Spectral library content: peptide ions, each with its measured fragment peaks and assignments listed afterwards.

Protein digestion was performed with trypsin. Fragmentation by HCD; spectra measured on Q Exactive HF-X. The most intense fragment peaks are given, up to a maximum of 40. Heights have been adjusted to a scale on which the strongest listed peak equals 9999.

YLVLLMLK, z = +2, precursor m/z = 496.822
picco 104.054: 310 [Imm-M]
picco 110.073: 414
picco 119.051: 303
picco 120.083: 610
picco 129.104: 730 [y1-H2O]
picco 130.088: 355 [y1-NH3]
picco 136.078: 9999 [Imm-Y]
picco 147.115: 861 [y1]
picco 159.115: 634
picco 185.167: 946 [int LV-CO]
picco 199.182: 156 [int LL-CO]
picco 200.204: 182
picco 213.163: 900 [int LV]
picco 216.751: 439
picco 217.140: 540 [int LM-CO]
picco 227.178: 408 [int LL]
picco 242.190: 179 [y2-H2O]
picco 245.134: 469 [int LM]
picco 249.121: 173
picco 249.163: 8481 [a2]
picco 260.200: 1088 [y2]
picco 277.126: 227
picco 277.159: 3315 [b2]
picco 300.946: 576
picco 326.249: 1655 [int LVL]
picco 344.205: 225
picco 358.224: 779 [int LLM]
picco 376.229: 239 [b3]
picco 391.243: 1321 [y3]
picco 419.203: 263
picco 429.295: 275
picco 439.336: 262 [int LVLL]
picco 457.292: 964 [int VLLM]
picco 471.307: 321 [b4-H2O]
picco 504.330: 1339 [y4]
picco 570.377: 385
picco 617.415: 2263 [y5]
picco 716.484: 5414 [y6]
picco 779.395: 215
picco 829.569: 1228 [y7]
Assignment confidence: very strong, 99%

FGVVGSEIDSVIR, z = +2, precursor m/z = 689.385
picco 108.388: 389
picco 120.083: 1959 [Imm-F]
picco 129.104: 561 [int GV-CO]
picco 157.099: 393 [int GV]
picco 171.152: 1053 [int VV-CO]
picco 175.122: 1013 [y1]
picco 177.105: 401 [a2]
picco 199.147: 388 [int VV]
picco 205.100: 4240 [b2]
picco 211.148: 360
picco 228.137: 412
picco 229.160: 438
picco 256.169: 444 [int GVV]
picco 258.149: 508
picco 259.148: 1570
picco 276.177: 376 [a3]
picco 283.144: 566
picco 288.207: 394 [y2]
picco 301.156: 478
picco 304.170: 6845 [b3]
picco 357.181: 424
picco 361.192: 550
picco 375.245: 1119 [a4]
picco 403.242: 388 [b4]
picco 421.191: 424
picco 474.311: 1700 [y4]
picco 589.340: 1286 [y5]
picco 702.423: 1694 [y6]
picco 782.463: 361
picco 831.464: 1450 [y7]
picco 846.466: 450
picco 898.447: 390
picco 918.501: 2206 [y8]
picco 921.410: 364
picco 935.496: 360
picco 957.517: 512 [y9-H2O]
picco 975.524: 9999 [y9]
picco 978.501: 1116
picco 1074.594: 4597 [y10]
picco 1077.575: 547
Assignment confidence: very strong, 99%

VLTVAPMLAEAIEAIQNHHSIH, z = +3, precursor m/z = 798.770
picco 156.079: 3276 [y1]
picco 171.115: 1225 [int VA]
picco 173.131: 2500 [int TV-CO]
picco 185.168: 9506 [a2]
picco 201.126: 2676 [int TV]
picco 213.163: 6894 [b2]
picco 215.143: 1243 [int LT]
picco 229.103: 1628 [int PM]
picco 272.164: 2113 [int TVA]
picco 296.201: 5639 [b3-H2O]
picco 314.212: 3962 [b3]
picco 342.188: 1933 [int PML]
picco 356.198: 1380 [y3]
picco 367.230: 1224
picco 367.284: 1305
picco 385.249: 1709 [int LTVA]
picco 395.271: 2430 [b4-H2O]
picco 413.228: 1571 [int APML]
picco 466.310: 2024 [b5-H2O]
picco 493.260: 1518 [y4]
picco 542.271: 1262 [int PMLAE]
picco 613.310: 2499 [int PMLAEA]
picco 637.664: 1242
picco 744.364: 1198 [y6]
picco 800.485: 1286
picco 842.444: 1538
picco 872.422: 1379 [y7]
picco 947.986: 1164
picco 955.996: 7309 [y17++]
picco 956.495: 9999 [y17++ M+1]
picco 985.506: 1388 [y8]
picco 991.514: 3225 [y18++]
picco 992.014: 5571 [y18++ M+1]
picco 1041.547: 1549
picco 1056.546: 1971 [y9]
picco 1091.573: 1178 [y20++]
picco 1092.075: 3105
picco 1185.588: 2251 [y10]
picco 1298.679: 1257 [y11]
picco 1369.711: 1151 [y12]
Assignment confidence: very strong, 99%

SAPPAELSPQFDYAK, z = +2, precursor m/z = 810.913
picco 129.104: 759 [y1-H2O]
picco 130.088: 423 [y1-NH3]
picco 136.078: 1124 [Imm-Y]
picco 147.115: 1139 [y1]
picco 159.079: 361 [b2]
picco 169.100: 349 [int AP]
picco 218.153: 662 [y2]
picco 244.169: 1122
picco 254.153: 415
picco 266.154: 431 [int APP]
picco 292.134: 1560
picco 381.219: 870 [y3]
picco 395.198: 692 [int PPAE]
picco 405.219: 1946
picco 407.235: 838
picco 497.293: 597
picco 508.285: 448 [int PPAEL]
picco 520.318: 400
picco 540.291: 310
picco 568.286: 429
picco 595.317: 515 [int PPAELS]
picco 683.348: 698 [y12++]
picco 683.847: 701 [y12++ M+1]
picco 731.875: 9999 [y13++]
picco 733.393: 348
picco 804.474: 418
picco 868.433: 1053 [y7]
picco 874.510: 387
picco 875.516: 630
picco 955.470: 931 [y8]
picco 1068.552: 445 [y9]
picco 1082.527: 738
picco 1089.618: 380
picco 1090.620: 381
picco 1161.645: 304
picco 1197.595: 353 [y10]
picco 1248.687: 369
picco 1268.629: 313 [y11]
picco 1349.736: 310
picco 1365.687: 1092 [y12]
Assignment confidence: very strong, 99%

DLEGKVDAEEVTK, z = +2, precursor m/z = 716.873
picco 129.104: 1818 [y1-H2O]
picco 136.065: 441
picco 147.115: 1368 [y1]
picco 186.126: 728 [int GK]
picco 201.126: 1932 [a2]
picco 229.121: 1343 [b2]
picco 248.164: 1391 [y2]
picco 260.200: 4050
picco 270.148: 838
picco 284.201: 482
picco 288.159: 1387
picco 300.938: 519
picco 341.186: 969
picco 359.198: 8125
picco 359.271: 2419
picco 413.245: 459
picco 422.245: 699
picco 430.272: 1237
picco 430.317: 704
picco 440.256: 3505
picco 458.267: 9999 [y4-H2O]
picco 472.280: 679
picco 526.332: 460
picco 538.292: 893 [y10++]
picco 543.381: 727
picco 553.341: 1142
picco 571.354: 2305
picco 593.811: 539 [y11-H2O++]
picco 602.817: 787 [y11++]
picco 642.354: 499 [b6]
picco 659.361: 459 [y12++]
picco 676.363: 538 [y6]
picco 699.452: 606
picco 707.868: 470 [p-H2O++]
picco 708.368: 507 [p-NH3++]
picco 791.390: 1102 [y7]
picco 890.458: 1425 [y8]
picco 1075.581: 827 [y10]
picco 1086.507: 421 [b10]
picco 1204.619: 421 [y11]
Assignment confidence: very strong, 99%